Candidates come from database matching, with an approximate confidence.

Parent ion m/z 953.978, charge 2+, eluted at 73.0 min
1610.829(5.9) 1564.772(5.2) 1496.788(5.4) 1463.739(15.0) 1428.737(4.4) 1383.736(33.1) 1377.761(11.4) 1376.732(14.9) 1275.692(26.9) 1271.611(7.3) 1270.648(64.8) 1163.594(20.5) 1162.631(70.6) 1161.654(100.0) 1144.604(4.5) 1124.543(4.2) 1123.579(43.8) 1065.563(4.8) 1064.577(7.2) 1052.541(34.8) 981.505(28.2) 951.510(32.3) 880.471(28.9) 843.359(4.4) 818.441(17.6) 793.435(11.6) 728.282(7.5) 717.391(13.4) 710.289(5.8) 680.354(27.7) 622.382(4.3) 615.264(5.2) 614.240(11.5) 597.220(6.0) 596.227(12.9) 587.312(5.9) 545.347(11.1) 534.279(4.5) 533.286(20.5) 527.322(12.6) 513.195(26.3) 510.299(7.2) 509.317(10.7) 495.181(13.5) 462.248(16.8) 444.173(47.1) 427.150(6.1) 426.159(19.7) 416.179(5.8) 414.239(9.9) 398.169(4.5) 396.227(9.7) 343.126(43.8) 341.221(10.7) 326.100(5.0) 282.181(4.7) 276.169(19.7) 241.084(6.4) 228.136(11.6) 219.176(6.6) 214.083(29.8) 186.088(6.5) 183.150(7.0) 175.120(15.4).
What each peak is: y1 (175.12), y2 (276.17), y3 (462.25), y4 (533.29), y5 (680.35), y6 (793.44), y7 (880.47), y8 (951.51), y10 (1161.65), y11 (1275.69), y12 (1376.73), b2 (214.08), b3 (343.13), b4 (444.17), b8 (843.36), y10-NH3 (1144.60), b3-NH3 (326.10), b4-H2O (426.16), b4-NH3 (427.15), b5-H2O (513.20), b6-H2O (614.24), b7-H2O (728.28), a2 (186.09), a4 (416.18), int PIA (282.18), int NPIA (396.23)
Best match: [Formyl]-GQETSTNPIASIFAWTR, highly likely
Mods: formylation on the N-terminus; Theoretical neutral mass: 1905.9221 Da; Backbone bonds with an ion: 15 of 16; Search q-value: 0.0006; Species: Homo sapiens; Precursor neutral mass: 1905.941 Da; Order taken from the database: G1-Q2

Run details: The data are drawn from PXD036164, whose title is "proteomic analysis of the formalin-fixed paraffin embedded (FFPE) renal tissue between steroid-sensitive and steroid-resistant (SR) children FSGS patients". This one is from Homo sapiens. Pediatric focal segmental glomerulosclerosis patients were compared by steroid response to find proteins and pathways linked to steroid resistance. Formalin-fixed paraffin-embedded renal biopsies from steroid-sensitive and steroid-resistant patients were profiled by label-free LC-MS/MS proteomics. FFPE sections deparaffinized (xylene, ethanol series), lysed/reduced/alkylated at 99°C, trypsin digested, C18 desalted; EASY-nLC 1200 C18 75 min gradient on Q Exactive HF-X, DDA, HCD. Sample conditions: material: kidney biopsy, formalin-fixed paraffin-embedded; clinical group: focal segmental glomerulosclerosis (children). The peptides result from digestion with trypsin. Fragmentation = HCD.